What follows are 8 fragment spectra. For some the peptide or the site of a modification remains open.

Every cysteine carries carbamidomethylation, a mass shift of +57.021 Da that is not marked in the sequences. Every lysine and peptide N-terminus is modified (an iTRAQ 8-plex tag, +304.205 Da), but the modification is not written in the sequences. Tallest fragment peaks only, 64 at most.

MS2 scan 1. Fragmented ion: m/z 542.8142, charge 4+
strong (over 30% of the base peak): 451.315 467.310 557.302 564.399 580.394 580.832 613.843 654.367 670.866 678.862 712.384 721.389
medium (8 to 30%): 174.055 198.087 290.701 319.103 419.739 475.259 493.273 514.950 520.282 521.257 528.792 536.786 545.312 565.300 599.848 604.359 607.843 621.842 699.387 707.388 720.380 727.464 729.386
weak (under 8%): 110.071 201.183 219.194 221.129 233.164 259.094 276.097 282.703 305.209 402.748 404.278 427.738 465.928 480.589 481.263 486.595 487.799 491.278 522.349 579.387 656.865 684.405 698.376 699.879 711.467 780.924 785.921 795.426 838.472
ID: none found

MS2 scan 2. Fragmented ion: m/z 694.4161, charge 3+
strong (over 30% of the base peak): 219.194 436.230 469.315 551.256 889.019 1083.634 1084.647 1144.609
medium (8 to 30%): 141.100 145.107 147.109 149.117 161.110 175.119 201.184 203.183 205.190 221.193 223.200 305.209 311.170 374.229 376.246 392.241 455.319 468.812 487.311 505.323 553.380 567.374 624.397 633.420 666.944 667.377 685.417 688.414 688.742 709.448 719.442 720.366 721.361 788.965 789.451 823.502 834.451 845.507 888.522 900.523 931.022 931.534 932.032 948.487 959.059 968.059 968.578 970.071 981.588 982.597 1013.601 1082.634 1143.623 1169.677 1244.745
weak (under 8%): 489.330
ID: SLKPVNIGIN[Deamidated]GFGR
Assignment confidence: 99%
Protein match: Triosephosphate isomerase/glyceraldehyde-3-phosphate dehydrogenase (TPI-GapC3, Q9LE93)
Stretches of unproven order: P4-V5, G11-G13
Peak labels: y_1 = 175.12 | whole tag = 305.21 | int PVN = 311.17 | b_1 = 392.24 | y_4 = 436.23 | b_3²⁺ = 469.32 | b_2-H2O = 487.31 | b_2 = 505.32 | y_5 = 551.26 | b_5²⁺ = 567.37 | b_6²⁺ = 624.40 | parent-H2O³⁺ = 688.41 | parent-NH3³⁺ = 688.74 | b_8²⁺ = 709.45 | y_7 = 721.36 | y_12²⁺ = 788.97 | b_10²⁺ = 823.50 | y_8 = 834.45 | y_13²⁺ = 845.51 | y_9 = 948.49 | y_11 = 1144.61

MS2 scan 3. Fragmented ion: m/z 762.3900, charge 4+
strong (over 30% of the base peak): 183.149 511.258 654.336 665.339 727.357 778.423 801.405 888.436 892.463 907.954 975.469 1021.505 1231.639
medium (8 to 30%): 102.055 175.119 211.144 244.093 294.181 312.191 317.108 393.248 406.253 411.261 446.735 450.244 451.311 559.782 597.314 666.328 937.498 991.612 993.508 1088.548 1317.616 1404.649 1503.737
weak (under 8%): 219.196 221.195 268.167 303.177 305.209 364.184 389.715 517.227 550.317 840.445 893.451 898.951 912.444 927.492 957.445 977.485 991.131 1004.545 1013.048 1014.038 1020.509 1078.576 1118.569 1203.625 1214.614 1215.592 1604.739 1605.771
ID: TGSDLNEPIPLTVSNDLSSFGFFQR selected as M+1
Assignment confidence: 99%
Protein match: Uncharacterized protein (SybF, B7G495)
Stretches of unproven order: G2-S3, P10-L11, N15-D16
Peak labels: Imm-E = 102.06 | y_1 = 175.12 | int PI-CO = 183.15 | int PI = 211.14 | int NE = 244.09 | int PLT-H2O = 294.18 | y_2 = 303.18 | int PLT = 312.19 | int SND = 317.11 | b_1 = 406.25 | int PLTV = 411.26 | y_3 = 450.24 | b_3 = 550.32 | y_4 = 597.31 | y_5 = 654.34 | b_4 = 665.34 | b_5 = 778.42 | y_6 = 801.41 | y_7 = 888.44 | b_6 = 892.46 | y_16-H2O²⁺ = 898.95 | y_16²⁺ = 907.95 | y_8-H2O = 957.45 | y_8 = 975.47 | a_7 = 993.51 | b_7 = 1021.51 | y_9 = 1088.55 | b_8 = 1118.57 | b_9-NH3 = 1214.61 | b_9 = 1231.64 | y_11 = 1317.62 | y_12 = 1404.65 | y_13 = 1503.74 | y_14 = 1604.74

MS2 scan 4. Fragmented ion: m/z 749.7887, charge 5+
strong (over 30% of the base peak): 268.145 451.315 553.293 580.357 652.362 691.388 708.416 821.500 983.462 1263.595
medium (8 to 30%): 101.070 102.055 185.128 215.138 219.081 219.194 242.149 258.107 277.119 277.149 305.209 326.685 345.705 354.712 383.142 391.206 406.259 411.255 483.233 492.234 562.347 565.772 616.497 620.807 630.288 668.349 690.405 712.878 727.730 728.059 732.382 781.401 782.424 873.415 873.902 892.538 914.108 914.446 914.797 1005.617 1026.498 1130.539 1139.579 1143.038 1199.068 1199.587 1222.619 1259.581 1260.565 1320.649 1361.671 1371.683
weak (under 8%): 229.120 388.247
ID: TM[Oxidation]VESDFEQIGQ[Deamidated]FLHEALEITLAIQEK
Assignment confidence: 50%
Competing matches: TM[Oxidation]VESDFEQ[Deamidated]IGQFLHEALEITLAIQEK [30%]; TM[Oxidation]VESDFEQIGQFLHEALEITLAIQEK selected as M+1 [10%]
Protein match: Serine hydroxymethyltransferase (PTTT1_LOCUS44092, A0A8J9TKJ8)
Peak labels for the leading candidate: Imm-Q = 101.07 | Imm-E = 102.06 | int AL = 185.13 | int IT = 215.14 | int QI = 242.15 | int EQ = 258.11 | int FE = 277.12 | whole tag = 305.21 | y_3-H2O²⁺ = 345.71 | y_3²⁺ = 354.71 | b_1 = 406.26 | y_4²⁺ = 411.26 | y_1 = 451.32 | b_2 = 553.29 | y_2-H2O = 562.35 | y_2 = 580.36 | b_3 = 652.36 | y_3-H2O = 690.41 | y_3-NH3 = 691.39 | y_3 = 708.42 | b_4 = 781.40 | y_4 = 821.50 | y_5 = 892.54 | b_6 = 983.46 | y_6 = 1005.62 | b_7 = 1130.54 | b_18²⁺ = 1199.07 | b_8 = 1259.58 | b_19²⁺ = 1263.60 | b_21-H2O²⁺ = 1361.67

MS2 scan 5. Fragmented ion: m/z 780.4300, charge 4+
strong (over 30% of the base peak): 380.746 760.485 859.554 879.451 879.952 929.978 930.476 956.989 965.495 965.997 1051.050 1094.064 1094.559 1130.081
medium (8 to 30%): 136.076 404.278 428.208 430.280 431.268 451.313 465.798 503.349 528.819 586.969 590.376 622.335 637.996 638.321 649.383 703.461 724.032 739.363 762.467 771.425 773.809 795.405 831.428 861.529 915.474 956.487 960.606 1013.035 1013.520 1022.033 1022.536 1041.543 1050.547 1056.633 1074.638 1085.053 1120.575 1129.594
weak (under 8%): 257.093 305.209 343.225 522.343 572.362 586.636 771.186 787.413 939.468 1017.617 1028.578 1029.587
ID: VVSLGVASGIATPALSAALSYFDQYRR selected as M+2
Assignment confidence: 99%
Protein match: 6-phosphogluconate dehydrogenase, decarboxylating (PTTT1_LOCUS53781, A0A8J9TGI3)
Stretches of unproven order: P13-A14, L15-D23, Q24-R27
Peak labels: Imm-Y = 136.08 | b_1 = 404.28 | b_2 = 503.35 | b_3-H2O = 572.36 | y_15³⁺ = 586.64 | y_15³⁺+i = 586.97 | b_3 = 590.38 | y_4 = 622.34 | b_4 = 703.46 | b_5 = 760.49 | y_13²⁺ = 795.41 | b_6 = 859.55 | y_15²⁺ = 879.45 | y_15²⁺+i = 879.95 | y_16²⁺ = 929.98 | y_16²⁺+i = 930.48 | y_17-H2O²⁺ = 956.49 | y_17-NH3²⁺ = 956.99 | y_17²⁺ = 965.50 | y_17²⁺+i = 966.00 | y_18-H2O²⁺ = 1013.04 | y_18-NH3²⁺ = 1013.52 | b_8 = 1017.62 | y_18²⁺ = 1022.03 | y_18²⁺+i = 1022.54 | y_19-H2O²⁺ = 1041.54 | y_19²⁺ = 1050.55 | y_19²⁺+i = 1051.05 | b_9-H2O = 1056.63 | b_9 = 1074.64 | y_20-H2O²⁺ = 1085.05 | y_20²⁺ = 1094.06 | y_20²⁺+i = 1094.56 | y_21-H2O²⁺ = 1120.58 | y_21²⁺ = 1129.59

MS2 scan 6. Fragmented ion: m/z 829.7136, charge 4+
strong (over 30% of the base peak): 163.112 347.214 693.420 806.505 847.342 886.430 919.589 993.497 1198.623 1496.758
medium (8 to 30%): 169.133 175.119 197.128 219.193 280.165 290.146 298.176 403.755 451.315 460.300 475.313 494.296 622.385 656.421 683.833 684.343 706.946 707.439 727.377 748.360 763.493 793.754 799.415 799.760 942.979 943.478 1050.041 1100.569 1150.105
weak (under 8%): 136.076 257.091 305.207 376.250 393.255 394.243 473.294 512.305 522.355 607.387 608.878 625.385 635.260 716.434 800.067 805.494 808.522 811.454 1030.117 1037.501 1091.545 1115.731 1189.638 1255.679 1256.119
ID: AVFALLPVTLTILYESKPDETDDR selected as M+1
Assignment confidence: 99%
Protein match: Uncharacterized protein (PHATRDRAFT_49647, B7GBB7)
Stretches of unproven order: L13-Y14, S16-K17, P18-D19, E20-D22
Peak labels: Imm-Y = 136.08 | int PV-CO = 169.13 | y_1 = 175.12 | int PV = 197.13 | int PVT-H2O = 280.17 | y_2 = 290.15 | int PVT = 298.18 | b_1 = 376.25 | b_2 = 475.31 | int PVTLT = 512.31 | b_3 = 622.39 | y_5 = 635.26 | y_9²⁺ = 683.83 | b_4 = 693.42 | y_10²⁺ = 748.36 | y_18³⁺ = 799.42 | b_5 = 806.51 | y_7 = 847.34 | y_12²⁺ = 886.43 | b_6 = 919.59 | y_13²⁺ = 942.98 | y_13²⁺+i = 943.48 | y_14²⁺ = 993.50 | y_15²⁺ = 1050.04 | y_16-H2O²⁺ = 1091.55 | y_16²⁺ = 1100.57 | b_8 = 1115.73 | y_17²⁺ = 1150.11 | y_18-H2O²⁺ = 1189.64 | y_18²⁺ = 1198.62

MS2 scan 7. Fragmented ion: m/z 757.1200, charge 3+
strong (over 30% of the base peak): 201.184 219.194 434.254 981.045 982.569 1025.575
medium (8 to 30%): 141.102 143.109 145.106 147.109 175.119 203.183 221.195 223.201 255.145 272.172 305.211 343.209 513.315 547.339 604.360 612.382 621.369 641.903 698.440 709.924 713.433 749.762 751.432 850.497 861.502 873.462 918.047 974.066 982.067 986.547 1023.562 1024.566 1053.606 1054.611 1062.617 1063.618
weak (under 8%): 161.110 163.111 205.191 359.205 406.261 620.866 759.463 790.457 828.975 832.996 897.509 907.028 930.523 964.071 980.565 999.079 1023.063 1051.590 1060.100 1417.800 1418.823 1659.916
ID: EIGFVKLCTVGLAPR selected as M+1
Assignment confidence: 99%
Protein match: Mitochondrial phosphate carrier protein (PTTT1_LOCUS47326, A0A8J9SF90)
Stretches of unproven order: none
Peak labels: y_1 = 175.12 | y_2-NH3 = 255.15 | y_2 = 272.17 | whole tag = 305.21 | y_3 = 343.21 | a_1 = 406.26 | b_1 = 434.25 | y_5 = 513.32 | b_2 = 547.34 | b_3 = 604.36 | y_6 = 612.38 | b_6²⁺ = 641.90 | b_7²⁺ = 698.44 | y_10²⁺ = 709.92 | y_7 = 713.43 | b_4 = 751.43 | y_11²⁺ = 759.46 | b_9²⁺ = 828.98 | y_12²⁺ = 833.00 | b_5 = 850.50 | y_13²⁺ = 861.50 | y_8 = 873.46 | b_11²⁺ = 907.03 | y_14²⁺ = 918.05 | y_9 = 986.55 | b_13²⁺ = 999.08

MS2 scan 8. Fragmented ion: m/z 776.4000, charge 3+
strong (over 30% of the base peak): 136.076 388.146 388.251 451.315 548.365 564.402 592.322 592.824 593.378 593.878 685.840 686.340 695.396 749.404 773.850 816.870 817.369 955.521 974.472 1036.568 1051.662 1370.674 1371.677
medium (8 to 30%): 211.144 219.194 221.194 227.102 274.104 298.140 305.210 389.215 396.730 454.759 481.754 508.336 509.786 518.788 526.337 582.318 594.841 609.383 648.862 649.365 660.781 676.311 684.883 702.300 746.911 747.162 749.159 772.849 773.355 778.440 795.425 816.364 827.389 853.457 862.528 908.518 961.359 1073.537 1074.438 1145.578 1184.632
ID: YNLPYPEAVFDLNFYR selected as M+2
Assignment confidence: 80%
Peak labels: Imm-Y = 136.08 | whole tag = 305.21 | b_2 = 582.32 | y_11²⁺ = 685.84 | y_11²⁺+i = 686.34 | b_3 = 695.40 | b_5 = 955.52 | y_7 = 974.47 | y_8 = 1073.54 | y_11 = 1370.67 | y_11+i = 1371.68

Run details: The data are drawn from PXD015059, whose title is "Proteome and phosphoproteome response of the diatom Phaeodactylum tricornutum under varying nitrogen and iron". Sample: Phaeodactylum tricornutum. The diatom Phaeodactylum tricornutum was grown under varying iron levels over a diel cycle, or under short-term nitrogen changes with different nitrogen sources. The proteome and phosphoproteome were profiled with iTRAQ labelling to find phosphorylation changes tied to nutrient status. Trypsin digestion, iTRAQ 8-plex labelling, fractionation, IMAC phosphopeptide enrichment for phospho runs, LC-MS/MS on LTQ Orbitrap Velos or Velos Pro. Digest: trypsin. The instrument used was LTQ Orbitrap Velos.